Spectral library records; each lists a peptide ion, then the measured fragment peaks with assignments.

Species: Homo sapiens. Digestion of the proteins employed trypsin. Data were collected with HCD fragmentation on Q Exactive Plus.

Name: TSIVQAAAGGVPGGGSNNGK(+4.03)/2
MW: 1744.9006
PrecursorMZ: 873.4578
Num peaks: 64
171.077 2 b(2)-H2O
173.092 3
185.166 2
189.088 5 b(2)
199.108 3
200.103 3 QA internal
208.159 2 y(2)
228.136 5 VQ internal
230.114 2
271.140 3 QAA internal
284.161 19 b(3)-H2O
288.157 3
299.172 3 VQA internal
302.171 15 b(3)
322.204 2 y(3)
341.220 2 IVQ internal
355.202 2
401.237 7 b(4)
410.245 2
436.247 2 y(4)
470.200 3 PGGGSN internal
481.281 3
511.287 2 b(5)-H2O
523.277 3 y(5)
529.296 2 b(5)
555.289 2
572.303 2
580.303 4 y(6)
582.324 4 b(6)-H2O
584.237 2
600.336 5 b(6)
637.325 4 y(7)
653.360 4 b(7)-H2O
659.279 4
664.332 3 y(16)-H2O++
671.372 3 b(7)
694.345 3 y(8)
724.403 3 b(8)-H2O
742.408 2 b(8)
756.355 3
770.358 2
773.385 7 y(9)-H2O
774.371 19 y(9)-NH3
787.375 4
788.376 4
790.382 9
791.395 100 y(9)
792.563 2
839.438 2 b(10)-NH3
855.394 4
856.448 5 b(10)
890.469 5 y(10)
947.486 8 y(11)
955.528 2 b(11)
1003.501 3
1004.506 28 y(12)
1075.546 22 y(13)
1145.575 2
1146.579 17 y(14)
1217.622 16 y(15)
1243.552 2
1328.646 4 y(16)-NH3
1345.677 5 y(16)
1431.602 2
Estimated confidence: high

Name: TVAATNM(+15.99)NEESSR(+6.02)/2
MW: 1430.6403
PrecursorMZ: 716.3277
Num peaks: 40
173.092 3 AT internal
173.114 2
173.129 100 a(2)
183.113 3 b(2)-H2O
201.124 57 b(2)
262.087 3 NM(+15.99) internal
268.171 5 y(2)
272.160 42 b(3)
334.776 3
343.199 6 b(4)
355.203 11 y(3)
395.879 3
437.687 5 y(7)++
484.248 13 y(4)
487.196 4
494.708 7 y(8)++
536.224 3 y(9)-H2O++
536.720 5 y(9)-NH3++
545.236 7 y(9)++
571.752 6 y(10)-H2O++
572.245 6 y(10)-NH3++
580.746 3 y(10)++
607.266 11 y(11)-H2O++
613.291 8 y(5)
661.796 3
683.816 8
727.334 16 y(6)
810.371 7 y(7)-CH4SO
874.371 11 y(7)
875.362 4
924.418 14 y(8)-CH4SO
988.414 22 y(8)
1025.458 21 y(9)-CH4SO
1072.434 5 y(9)-NH3
1089.462 30 y(9)
1096.494 18 y(10)-CH4SO
1160.501 22 y(10)
1167.536 26 y(11)-CH4SO
1213.538 6 y(11)-H2O
1231.538 28 y(11)
Estimated confidence: high

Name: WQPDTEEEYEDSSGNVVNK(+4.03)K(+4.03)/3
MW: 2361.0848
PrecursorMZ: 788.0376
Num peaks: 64
170.060 32
181.061 7
185.092 5 PD-CO internal
187.087 17
187.145 10
189.087 6
204.091 6
204.113 53
213.087 14 PD internal
215.118 12
225.102 7
242.115 6
265.119 6
283.258 7 y(2)
287.152 9 a(2)
298.119 56 b(2)-NH3
299.140 44
314.134 7 PDT internal
315.145 41 b(2)
316.142 5
327.134 22
355.243 6 y(6)++
397.302 13 y(3)
425.167 6
428.180 8
443.178 6 PDTE internal
496.367 10 y(4)
554.208 5
572.223 12 PDTEE internal
701.267 16 PDTEEE internal
720.010 8
744.377 6
766.507 8 y(7)
769.396 5
770.357 7
838.448 5
853.539 9 y(8)
854.554 5
864.324 9
902.438 16
918.452 5 y(16)++
918.949 11 y(16)++ M+1
925.477 10
940.577 19 y(9)
945.502 10
975.965 6 y(17)++
981.347 5
989.466 21
1015.472 14 y(18)-H2O++
1023.985 13
1024.482 100 y(18)++
1041.539 6
1055.602 17 y(10)
1060.522 14
1080.003 7 y(19)-NH3++
1083.547 5
1108.400 9
1147.545 20
1184.623 27 y(11)
1248.596 20
1347.699 16 y(12)
1476.745 11 y(13)
1552.620 5
1605.790 8 y(14)
Estimated confidence: high

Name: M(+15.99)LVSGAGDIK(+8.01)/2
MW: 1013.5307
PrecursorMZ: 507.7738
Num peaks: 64
120.081 23
129.066 10
129.103 8
133.127 24
134.112 21
136.076 57
137.117 15 y(1)-H2O
141.102 10
147.113 10
151.138 40
155.127 22 y(1)
169.134 24
186.092 8
199.109 12
201.124 8
227.103 33
230.129 34
231.112 58
233.132 83 a(2)
240.098 12
248.139 31
258.120 20
259.106 16
261.127 32 b(2)
262.170 18
268.210 32 y(2)
276.136 8
280.181 15
293.113 15
296.198 14 b(3)-CH4SO
298.141 10
329.160 30
334.164 9
335.173 75
360.196 25 b(3)
388.146 14
390.165 18
443.244 39
475.772 13 precursor-CH4SO++
483.302 11
487.215 9
491.212 7
498.242 13
499.250 63
519.209 21
554.280 8
555.256 25
568.321 15 y(6)
572.291 21
590.248 8
612.345 10
655.351 61 y(7)
666.323 9
667.323 12
668.331 12
669.339 100
718.326 16
738.363 8
740.375 51
754.419 44 y(8)
847.358 12
867.503 7 y(9)
877.489 12
887.449 8
Estimated confidence: high